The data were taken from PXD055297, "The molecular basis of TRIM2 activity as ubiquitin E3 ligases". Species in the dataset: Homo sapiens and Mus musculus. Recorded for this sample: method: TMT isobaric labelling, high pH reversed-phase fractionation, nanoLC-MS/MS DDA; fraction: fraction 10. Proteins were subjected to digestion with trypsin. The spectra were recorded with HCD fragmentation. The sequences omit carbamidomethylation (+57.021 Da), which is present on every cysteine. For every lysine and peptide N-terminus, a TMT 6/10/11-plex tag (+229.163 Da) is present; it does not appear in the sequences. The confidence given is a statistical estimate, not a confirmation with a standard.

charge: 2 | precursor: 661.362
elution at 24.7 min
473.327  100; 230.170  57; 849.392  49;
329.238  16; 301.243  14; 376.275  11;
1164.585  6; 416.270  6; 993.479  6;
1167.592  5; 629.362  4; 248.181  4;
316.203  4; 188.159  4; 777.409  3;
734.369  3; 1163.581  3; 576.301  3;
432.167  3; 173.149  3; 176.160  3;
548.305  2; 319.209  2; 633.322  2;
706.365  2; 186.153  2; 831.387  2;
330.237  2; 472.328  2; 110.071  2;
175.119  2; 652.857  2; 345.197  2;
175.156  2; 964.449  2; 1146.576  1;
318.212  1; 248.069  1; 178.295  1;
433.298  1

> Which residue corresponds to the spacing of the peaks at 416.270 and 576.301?
gap=160.031; residue=cysteine (C) with carbamidomethylation; residue mass=160.031

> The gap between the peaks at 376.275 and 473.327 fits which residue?
Spacing 97.052 -> proline (P), residue mass 97.053.

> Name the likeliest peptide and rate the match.
VSCGTDPK [99%]

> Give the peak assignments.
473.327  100 [y(2)]; 230.170  57 [whole tag]; 849.392  49 [b(6)];
329.238  16 [b(1)]; 301.243  14 [a(1)]; 376.275  11 [y(1)];
1164.585  6 [?]; 416.270  6 [b(2)]; 993.479  6 [y(7)];
1167.592  5 [?]; 629.362  4 [?]; 248.181  4 [?];
316.203  4 [?]; 188.159  4 [?]; 777.409  3 [?];
734.369  3 [b(5)]; 1163.581  3 [?]; 576.301  3 [b(3)];
432.167  3 [?]; 173.149  3 [?]; 176.160  3 [?];
548.305  2 [a(3)]; 319.209  2 [?]; 633.322  2 [b(4)];
706.365  2 [?]; 186.153  2 [?]; 831.387  2 [b(6)-H2O];
330.237  2 [?]; 472.328  2 [?]; 110.071  2 [?];
175.119  2 [?]; 652.857  2 [?]; 345.197  2 [?];
175.156  2 [?]; 964.449  2 [?]; 1146.576  1 [?];
318.212  1 [?]; 248.069  1 [int SC]; 178.295  1 [?];
433.298  1 [?]

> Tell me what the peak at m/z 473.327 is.
The ion y(2) accounts for m/z 473.327: the last 2 residues (PK), charge 1+.

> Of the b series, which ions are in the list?
b1, b2, b3, b4, b5 and b6.